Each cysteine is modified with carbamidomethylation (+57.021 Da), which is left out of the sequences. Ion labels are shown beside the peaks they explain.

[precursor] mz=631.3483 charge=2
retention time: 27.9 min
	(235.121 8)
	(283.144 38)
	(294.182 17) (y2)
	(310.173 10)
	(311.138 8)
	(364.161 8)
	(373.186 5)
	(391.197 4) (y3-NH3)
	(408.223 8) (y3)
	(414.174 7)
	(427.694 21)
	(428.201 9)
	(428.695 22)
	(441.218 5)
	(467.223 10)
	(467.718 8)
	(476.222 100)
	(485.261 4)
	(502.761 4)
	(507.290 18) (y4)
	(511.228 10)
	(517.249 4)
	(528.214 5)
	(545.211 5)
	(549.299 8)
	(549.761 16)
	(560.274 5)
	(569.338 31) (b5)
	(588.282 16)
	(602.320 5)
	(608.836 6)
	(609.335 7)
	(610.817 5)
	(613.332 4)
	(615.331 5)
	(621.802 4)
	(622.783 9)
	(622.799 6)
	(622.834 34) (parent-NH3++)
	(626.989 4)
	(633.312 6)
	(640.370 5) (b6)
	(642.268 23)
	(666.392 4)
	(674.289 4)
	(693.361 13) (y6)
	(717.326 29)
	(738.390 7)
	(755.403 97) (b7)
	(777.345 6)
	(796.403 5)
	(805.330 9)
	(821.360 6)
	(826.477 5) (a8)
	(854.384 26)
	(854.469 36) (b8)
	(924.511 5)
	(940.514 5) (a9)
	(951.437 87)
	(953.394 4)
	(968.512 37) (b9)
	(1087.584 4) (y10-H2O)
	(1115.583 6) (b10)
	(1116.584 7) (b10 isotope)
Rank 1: RALLDADVNFK (prob. 0.99)
Modified residues: none | Theoretical neutral mass: 1260.6826 Da | Mass error: -0.5 ppm | Share of listed intensity explained: 35% | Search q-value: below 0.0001 | Order not fixed by the main ion series: R1-D5
Apparently also in the isolation window: YFPHEFMYK, 2+, precursor 631.29. Ions: 310.173 y2 | 311.138 b2 | 441.218 y3 | 588.282 y4 | 674.289 b5 | 717.326 y5 | 821.360 b6 | 854.384 y6 | 951.437 y7

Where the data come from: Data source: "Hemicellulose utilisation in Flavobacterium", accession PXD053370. The sample under study is from Flavobacterium sp. F52. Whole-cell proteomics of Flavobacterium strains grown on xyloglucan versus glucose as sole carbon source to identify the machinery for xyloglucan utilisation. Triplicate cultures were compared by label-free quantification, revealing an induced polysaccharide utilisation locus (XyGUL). The sample: material: whole cells; medium: minimal A medium with glucose. Protease: trypsin. Acquisition instrument: Orbitrap Fusion.